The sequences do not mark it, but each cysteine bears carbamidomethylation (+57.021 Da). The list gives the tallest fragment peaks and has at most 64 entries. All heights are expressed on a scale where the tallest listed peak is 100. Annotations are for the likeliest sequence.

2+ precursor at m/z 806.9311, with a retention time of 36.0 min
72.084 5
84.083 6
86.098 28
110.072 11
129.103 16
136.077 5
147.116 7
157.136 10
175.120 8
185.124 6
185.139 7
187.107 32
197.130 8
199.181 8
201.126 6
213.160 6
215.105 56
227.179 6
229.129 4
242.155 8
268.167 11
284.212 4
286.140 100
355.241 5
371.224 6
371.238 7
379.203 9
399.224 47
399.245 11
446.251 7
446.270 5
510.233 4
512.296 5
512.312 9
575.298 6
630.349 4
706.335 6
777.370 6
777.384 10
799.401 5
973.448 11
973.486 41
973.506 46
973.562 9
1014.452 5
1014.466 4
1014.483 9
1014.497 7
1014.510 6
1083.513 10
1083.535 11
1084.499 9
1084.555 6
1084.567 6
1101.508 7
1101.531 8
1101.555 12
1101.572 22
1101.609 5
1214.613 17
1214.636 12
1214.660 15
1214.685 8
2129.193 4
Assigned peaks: 575.298: y5; 706.335: y6; 777.384: y7; 973.506: y9; 1101.555: y10; 1214.636: y11; 215.105: b2; 286.140: b3; 399.224: b4; 512.312: b5; 129.103: y1-H2O; 1083.535: y10-H2O; 1084.555: y10-NH3; 187.107: a2; 197.130: int(PV); 268.167: int(PVA); 86.098: imm L/I
Peptide call: DVALIQPVAMEEGLK - near certain
Monoisotopic mass: 1611.8542 Da
Precursor error: -4.1 ppm
Bonds covered: 8 of 14
From protein: Elongation factor Tu (tuf, A0ABN8UYK9)
Residues: 363-377
Taxon: Streptomyces globisporus
Precursor neutral mass: 1611.848 Da
Specificity: one end was not made by the enzyme
Stretches of unproven order: D1-V2, P7-V8, E11-K15

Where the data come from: Sample origin: Streptomyces globisporus. Mycelium sonicated in ammonium bicarbonate, TCA/acetone precipitation, DTT reduction, iodoacetamide alkylation, trypsin/LysC digestion; microflow C18 LC (90 min gradient) on a TripleTOF 5600, positive ESI, data-dependent acquisition. Sample details: material: mycelium; setting: rhizosphere isolate of wild medicinal plants; medium: ISP-4 broth; time: 3 days growth; extract: intracellular proteins, tryptic digest. Proteolytic enzyme: trypsin. The spectra were recorded on TripleTOF 5600.